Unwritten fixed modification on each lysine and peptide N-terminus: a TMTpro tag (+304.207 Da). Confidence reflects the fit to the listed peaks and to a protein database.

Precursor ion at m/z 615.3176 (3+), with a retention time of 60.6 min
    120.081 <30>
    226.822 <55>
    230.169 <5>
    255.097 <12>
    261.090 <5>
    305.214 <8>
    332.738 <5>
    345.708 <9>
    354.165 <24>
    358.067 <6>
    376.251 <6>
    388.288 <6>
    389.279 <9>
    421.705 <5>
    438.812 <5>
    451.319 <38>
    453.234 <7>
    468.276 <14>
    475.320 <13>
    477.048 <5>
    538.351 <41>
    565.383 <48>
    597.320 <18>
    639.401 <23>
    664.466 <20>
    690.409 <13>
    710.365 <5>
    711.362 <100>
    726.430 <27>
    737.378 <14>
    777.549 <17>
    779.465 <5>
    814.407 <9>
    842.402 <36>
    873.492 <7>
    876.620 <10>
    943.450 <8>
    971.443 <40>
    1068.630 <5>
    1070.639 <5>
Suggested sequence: YENMEFSTSK (0.99)
Monoisotopic mass: 1842.9319 Da; Intensity explained: 56%; Bond coverage: 9 of 9; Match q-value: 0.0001; Protein: Outer membrane protein beta-barrel domain-containing protein (Bd3067, Q6MIT1); Residues: 90-99; Precursor neutral mass: 1842.931 Da; Residues the ladder does not order: none
Ions assigned:
m/z 120.081: F immonium
m/z 261.090: int. ME
m/z 305.214: tag ion
m/z 451.319: y1
m/z 468.276: b1
m/z 538.351: y2
m/z 597.320: b2
m/z 639.401: y3
m/z 711.362: b3
m/z 726.430: y4
m/z 814.407: a4
m/z 842.402: b4
m/z 873.492: y5
m/z 943.450: a5
m/z 971.443: b5

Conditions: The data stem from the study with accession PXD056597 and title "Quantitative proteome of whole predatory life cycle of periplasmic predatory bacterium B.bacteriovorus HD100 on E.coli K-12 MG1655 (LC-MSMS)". This one is from Bdellovibrio bacteriovorus HD100. The sample: strain: HD100 and K-12 MG1655; material: cell pellet; genotype: wild type; medium: Ca/HEPES buffer. Protein cleavage by trypsin. Which instrument? Orbitrap Fusion Lumos.